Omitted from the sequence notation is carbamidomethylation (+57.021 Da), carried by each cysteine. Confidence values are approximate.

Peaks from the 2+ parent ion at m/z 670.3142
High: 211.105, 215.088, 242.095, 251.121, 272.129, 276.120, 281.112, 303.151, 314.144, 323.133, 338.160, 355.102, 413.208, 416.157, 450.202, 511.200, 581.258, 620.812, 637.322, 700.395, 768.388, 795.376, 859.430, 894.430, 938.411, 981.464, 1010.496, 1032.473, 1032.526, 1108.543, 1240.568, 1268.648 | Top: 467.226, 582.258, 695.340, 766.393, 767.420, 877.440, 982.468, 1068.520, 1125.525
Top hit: VDGSSQALDYER, probability 0.99
Modified residues: none
Chemical formula: C55H86N16O23
Error: +6.5 ppm
Explained intensity: 44%
Bonds covered: 9 of 11
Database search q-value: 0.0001
Protein match: Isoleucine--tRNA ligase, mitochondrial (iars2.L, A0A1L8G6E9)
Residues: 558-569
Observed mass: 1338.614 Da
Residues whose order the peaks leave open: Y10-R12
Peak identities:
467.226 y3
582.258 y4
695.340 y5
766.393 y6
894.430 y7
981.464 y8
1068.520 y9
1125.525 y10
1240.568 y11
272.129 b3
450.202 y3-17

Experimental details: The biological source of the sample is Xenopus laevis. The study asks which chromatin-bound and nuclear proteins interact with Polo-like kinase 1 during unperturbed DNA replication in Xenopus egg extracts. Sperm nuclei replicated in extract for 15 or 60 minutes were cross-linked, their chromatin was sheared, and it was immunoprecipitated with anti-Plk1 or pre-immune control serum before shotgun proteomics. Conditions of this sample: material: chromatin immunoprecipitate from sperm nuclei replicated in egg extract; extract: formaldehyde cross-linked chromatin immunoprecipitation, in-gel tryptic digest. Cleavage enzyme: trypsin. The data come from TripleTOF 4600.